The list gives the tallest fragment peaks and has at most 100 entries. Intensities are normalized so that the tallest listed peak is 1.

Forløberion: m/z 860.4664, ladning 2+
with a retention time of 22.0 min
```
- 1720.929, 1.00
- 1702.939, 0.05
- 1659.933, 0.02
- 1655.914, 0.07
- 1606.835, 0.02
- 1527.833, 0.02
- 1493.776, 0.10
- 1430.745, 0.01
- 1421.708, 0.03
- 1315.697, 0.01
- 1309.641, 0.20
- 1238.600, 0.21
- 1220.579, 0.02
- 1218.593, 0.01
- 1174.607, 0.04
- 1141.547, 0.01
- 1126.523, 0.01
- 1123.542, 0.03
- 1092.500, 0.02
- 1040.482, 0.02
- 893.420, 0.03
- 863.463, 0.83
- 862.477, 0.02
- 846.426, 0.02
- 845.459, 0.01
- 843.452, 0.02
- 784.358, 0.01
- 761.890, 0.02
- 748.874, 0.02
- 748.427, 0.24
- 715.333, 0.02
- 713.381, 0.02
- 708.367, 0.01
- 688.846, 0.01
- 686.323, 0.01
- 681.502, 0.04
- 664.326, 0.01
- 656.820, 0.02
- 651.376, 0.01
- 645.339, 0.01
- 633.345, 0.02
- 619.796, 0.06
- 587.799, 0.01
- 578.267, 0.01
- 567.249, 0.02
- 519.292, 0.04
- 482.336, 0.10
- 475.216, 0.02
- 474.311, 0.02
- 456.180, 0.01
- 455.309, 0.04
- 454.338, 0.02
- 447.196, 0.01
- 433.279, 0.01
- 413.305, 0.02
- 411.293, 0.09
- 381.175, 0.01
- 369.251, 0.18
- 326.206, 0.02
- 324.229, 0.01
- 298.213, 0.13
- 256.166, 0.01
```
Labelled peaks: y4 = 519.292, y5 = 633.345, y7 = 893.420, y8 = 1040.482, y9 = 1141.547, y10 = 1238.600, y10(2+) = 619.796, y11 = 1309.641, y13 = 1493.776, y14 = 1606.835, b3 = 298.213, b4 = 411.293, b5 = 482.336, y9-18 = 1123.542, y10-18 = 1220.579, y10-64(2+) = 587.799, a5 = 454.338, int. ALA = 256.166, int. LALA = 369.251, int. PTFE = 475.216
ID: ILALAPTFEMNPM(+15.99)KK
How sure: firm
Mods: oxidation on M13; Elemental formula: C78H130N18O21S2; Calculated mass: 1718.9099 Da; Bond coverage: 10 of 14; Protein: Contactin-1 (Cntn1, P12960); Residues: 408-422; Protein's organism: Mus musculus; Neutral mass: 1718.918 Da; Order not shown by the fragments: E9-M10, P12-K15

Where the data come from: The sample was prepared from Mus musculus. Digestion: trypsin. MS used: timsTOF Pro.